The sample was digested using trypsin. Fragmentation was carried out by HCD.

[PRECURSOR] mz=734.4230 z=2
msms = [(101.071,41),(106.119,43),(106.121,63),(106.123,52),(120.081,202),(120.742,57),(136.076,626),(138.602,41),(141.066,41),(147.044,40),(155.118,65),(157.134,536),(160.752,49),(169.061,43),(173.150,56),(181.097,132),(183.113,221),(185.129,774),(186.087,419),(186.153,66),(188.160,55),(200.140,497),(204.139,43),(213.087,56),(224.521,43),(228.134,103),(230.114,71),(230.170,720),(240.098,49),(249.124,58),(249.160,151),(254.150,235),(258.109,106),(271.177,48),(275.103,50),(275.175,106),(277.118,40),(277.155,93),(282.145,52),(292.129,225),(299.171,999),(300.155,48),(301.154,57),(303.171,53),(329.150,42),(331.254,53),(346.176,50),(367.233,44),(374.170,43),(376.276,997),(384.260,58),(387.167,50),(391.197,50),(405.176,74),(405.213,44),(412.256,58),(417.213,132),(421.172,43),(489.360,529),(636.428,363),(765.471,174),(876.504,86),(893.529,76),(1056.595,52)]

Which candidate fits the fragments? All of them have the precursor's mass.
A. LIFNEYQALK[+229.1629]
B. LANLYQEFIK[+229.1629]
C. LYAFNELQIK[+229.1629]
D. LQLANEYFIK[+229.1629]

B fits best. How many b and y ions does each candidate match? 2 for A, 9 for B, 3 for C and 3 for D.

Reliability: 0.99
Explained peaks: 101.071 (immonium Q); 120.081 (immonium F); 136.076 (immonium Y); 157.134 (a2); 185.129 (b2); 186.087 (internal AN); 200.140 (internal NL-28); 228.134 (internal NL); 230.114 (internal QE-28); 230.170 (whole tag); 240.098 (internal QE-18); 249.124 (internal EF-28); 249.160 (internal LY-28); 258.109 (internal QE); 271.177 (a3); 277.118 (internal EF); 277.155 (internal LY); 282.145 (b3-17); 292.129 (internal YQ); 299.171 (b3); 376.276 (y1); 384.260 (a4); 387.167 (internal QEF-18); 391.197 (internal NLY); 405.176 (internal QEF); 405.213 (internal LYQ); 412.256 (b4); 421.172 (internal YQE); 489.360 (y2); 636.428 (y3); 765.471 (y4); 876.504 (y5-17); 893.529 (y5); 1056.595 (y6)